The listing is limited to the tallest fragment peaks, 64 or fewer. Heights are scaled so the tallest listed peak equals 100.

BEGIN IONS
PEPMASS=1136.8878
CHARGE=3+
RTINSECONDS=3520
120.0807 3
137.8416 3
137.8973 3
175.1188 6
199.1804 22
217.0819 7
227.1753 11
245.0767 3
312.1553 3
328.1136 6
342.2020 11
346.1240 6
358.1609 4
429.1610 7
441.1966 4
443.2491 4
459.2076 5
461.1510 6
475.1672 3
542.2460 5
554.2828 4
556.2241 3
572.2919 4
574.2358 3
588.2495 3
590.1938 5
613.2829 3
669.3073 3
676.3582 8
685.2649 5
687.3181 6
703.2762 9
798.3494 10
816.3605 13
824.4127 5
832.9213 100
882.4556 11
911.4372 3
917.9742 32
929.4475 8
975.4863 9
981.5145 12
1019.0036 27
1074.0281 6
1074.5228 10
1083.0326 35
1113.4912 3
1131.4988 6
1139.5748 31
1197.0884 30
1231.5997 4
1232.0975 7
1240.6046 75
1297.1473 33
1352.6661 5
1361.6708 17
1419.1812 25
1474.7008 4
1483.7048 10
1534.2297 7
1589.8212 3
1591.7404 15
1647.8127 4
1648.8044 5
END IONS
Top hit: LLDTEDELSDIQSDAVPSEVRDWLASTFTR (secure)
PTMs: none
Formula: C147H230N38O55
Monoisotopic mass: 3407.6369 Da
Error: +1.4 ppm
Matched intensity: 92%
Bond coverage: 18 of 29
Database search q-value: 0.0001
Taxon: Homo sapiens
Measured neutral mass: 3407.642 Da
Peak assignments:
y1 +R 175.1188
y8 981.5145
y11++ +VRD 676.3582
y14++ +PSE 832.9213
y15++ +V 882.4556
y16++ +A 917.9742
y17++ +D 975.4863
y18++ +S 1019.0036
y19++ +Q 1083.0326
y20++ +I 1139.5748
y21++ +D 1197.0884
y22++ +S 1240.6046
y23++ +L 1297.1473
y24++ +E 1361.6708
y25++ +D 1419.1812
y26++ +E 1483.7048
y27++ +T 1534.2297
y28++ +D 1591.7404
b2 +LL 227.1753
b3 +D 342.2020
b4 +T 443.2491
b5 +E 572.2919
b6 +D 687.3181
b7 +E 816.3605
b8 +L 929.4475
b10 +SD 1131.4988
y14-NH3 1647.8127
y14-NH3++ 824.4127
y19-H2O++ 1074.0281
y19-NH3++ 1074.5228
y22-H2O++ 1231.5997
y22-NH3++ 1232.0975
y24-H2O++ 1352.6661
y26-H2O++ 1474.7008
b5-H2O 554.2828
b6-H2O 669.3073
b7-H2O 798.3494
b8-H2O 911.4372
b10-H2O 1113.4912
a2 199.1804
internal-DT 217.0819
internal-ED 245.0767
internal-DTE-H2O 328.1136
internal-DTE 346.1240
internal-DEL 358.1609
internal-LDTE 459.2076
internal-DTED 461.1510
internal-TEDE 475.1672
immonium F 120.0807
y14-NH3 isotope 1648.8044

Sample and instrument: Origin (species): Homo sapiens. Experimental condition: material: right atrium biopsy; clinical group: mitral valve regurgitation; fraction: 4. The sample was digested using trypsin. Fragment spectra were generated by HCD and measured on Q Exactive.